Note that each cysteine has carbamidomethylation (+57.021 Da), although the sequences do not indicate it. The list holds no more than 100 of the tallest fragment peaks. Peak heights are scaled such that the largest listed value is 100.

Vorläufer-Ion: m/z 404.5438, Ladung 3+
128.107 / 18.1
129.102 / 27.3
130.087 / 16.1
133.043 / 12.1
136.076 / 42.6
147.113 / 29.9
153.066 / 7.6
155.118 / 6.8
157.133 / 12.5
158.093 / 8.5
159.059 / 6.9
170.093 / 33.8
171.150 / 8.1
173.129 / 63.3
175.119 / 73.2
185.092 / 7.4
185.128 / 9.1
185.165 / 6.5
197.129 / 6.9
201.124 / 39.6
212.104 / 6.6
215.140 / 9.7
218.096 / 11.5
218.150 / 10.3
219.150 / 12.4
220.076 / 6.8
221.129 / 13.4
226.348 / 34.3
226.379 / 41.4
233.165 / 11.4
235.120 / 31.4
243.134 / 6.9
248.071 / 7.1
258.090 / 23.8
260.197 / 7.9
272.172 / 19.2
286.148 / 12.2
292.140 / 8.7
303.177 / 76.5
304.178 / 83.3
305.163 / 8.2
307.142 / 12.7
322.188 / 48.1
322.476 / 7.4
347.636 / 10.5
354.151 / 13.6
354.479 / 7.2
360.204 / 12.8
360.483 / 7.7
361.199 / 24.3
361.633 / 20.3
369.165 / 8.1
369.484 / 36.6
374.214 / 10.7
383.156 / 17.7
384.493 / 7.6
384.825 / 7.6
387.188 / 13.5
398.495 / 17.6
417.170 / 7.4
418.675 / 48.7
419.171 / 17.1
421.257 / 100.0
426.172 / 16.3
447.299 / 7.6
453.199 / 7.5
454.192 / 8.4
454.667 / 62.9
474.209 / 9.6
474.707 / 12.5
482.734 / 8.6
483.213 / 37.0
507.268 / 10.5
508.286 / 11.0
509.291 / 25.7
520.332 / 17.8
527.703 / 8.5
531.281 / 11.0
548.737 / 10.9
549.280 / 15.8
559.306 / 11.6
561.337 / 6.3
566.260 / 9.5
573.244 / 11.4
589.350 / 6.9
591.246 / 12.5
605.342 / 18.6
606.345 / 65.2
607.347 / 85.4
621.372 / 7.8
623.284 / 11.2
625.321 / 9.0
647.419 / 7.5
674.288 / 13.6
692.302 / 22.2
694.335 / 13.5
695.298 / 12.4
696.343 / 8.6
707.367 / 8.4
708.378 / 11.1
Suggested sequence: HPGPSDTVVFR
Est. probability: 0.99
Formula: C54H82N16O16; Calculated mass: 1210.6095 Da; Error: +0.1 ppm; Explained intensity: 21%; Backbone bonds with an ion: 7 of 10; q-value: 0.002; Protein: Rho guanine nucleotide exchange factor 5 (ARHGEF5, Q12774); Species: Homo sapiens; Observed mass: 1210.610 Da
Matched peaks: 158.093 [y1-NH3+] | 175.119 [y1+] | 235.120 [b2+] | 292.140 [b3+] | 304.178 [y2-H2O+] | 305.163 [y2-NH3+] | 322.188 [y2+] | 421.257 [y3+] | 573.244 [b6-H2O+] | 621.372 [y5+] | 674.288 [b7-H2O+] | 692.302 [b7+]

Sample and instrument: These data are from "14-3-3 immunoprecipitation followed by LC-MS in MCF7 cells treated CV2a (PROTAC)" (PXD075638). This sample is of Homo sapiens origin. Sample conditions: strain: MCF7; material: cells; extract: pan-14-3-3 immunoprecipitation. Protease: trypsin. Which instrument and fragmentation? Orbitrap Exploris 480 and HCD.